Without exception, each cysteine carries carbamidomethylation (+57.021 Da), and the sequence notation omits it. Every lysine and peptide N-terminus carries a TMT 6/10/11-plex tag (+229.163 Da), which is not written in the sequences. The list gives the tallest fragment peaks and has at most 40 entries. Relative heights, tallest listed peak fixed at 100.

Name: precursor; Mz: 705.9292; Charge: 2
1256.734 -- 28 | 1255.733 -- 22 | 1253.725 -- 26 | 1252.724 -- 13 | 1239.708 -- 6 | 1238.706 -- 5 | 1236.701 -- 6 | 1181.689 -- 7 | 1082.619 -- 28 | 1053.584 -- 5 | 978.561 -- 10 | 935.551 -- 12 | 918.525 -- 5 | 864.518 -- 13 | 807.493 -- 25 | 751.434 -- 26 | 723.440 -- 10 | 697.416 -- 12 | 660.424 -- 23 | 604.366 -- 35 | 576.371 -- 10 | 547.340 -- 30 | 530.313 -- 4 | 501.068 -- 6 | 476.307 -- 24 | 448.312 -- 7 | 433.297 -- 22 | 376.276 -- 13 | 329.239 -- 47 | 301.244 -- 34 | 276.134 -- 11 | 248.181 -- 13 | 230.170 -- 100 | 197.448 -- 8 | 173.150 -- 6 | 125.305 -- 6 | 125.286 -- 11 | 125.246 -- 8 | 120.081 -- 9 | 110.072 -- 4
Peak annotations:
376.276 → y_1
433.297 → y_2
547.340 → y_3
660.424 → y_4
807.493 → y_5
935.551 → y_6
1082.619 → y_7
329.239 → b_1
476.307 → b_2
604.366 → b_3
751.434 → b_4
864.518 → b_5
978.561 → b_6
530.313 → y_3-NH3
918.525 → y_6-NH3
301.244 → a_1
448.312 → a_2
576.371 → a_3
723.440 → a_4
697.416 → precursor-NH3(2+)
276.134 → int. FQ
120.081 → imm F
230.170 → intact tag
Interpretation: VFQFLNGK
Probability correct: 99%
Lower-ranked matches: -
PTMs: only the fixed ones
Chemical formula: C62[13C]8H109N13[15N]2O15
Calculated mass: 1409.8437 Da
Matched intensity: 74%
Bonds covered: 7 of 7
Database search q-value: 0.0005
Observed mass: 1409.844 Da
Residues the ladder does not order: none

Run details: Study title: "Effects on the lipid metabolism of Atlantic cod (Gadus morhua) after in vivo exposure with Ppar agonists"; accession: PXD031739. The sample under study is from Gadus morhua. Experimental condition: material: liver. Protease used: trypsin. The fragmentation method was HCD, and the measurements were made on Q Exactive.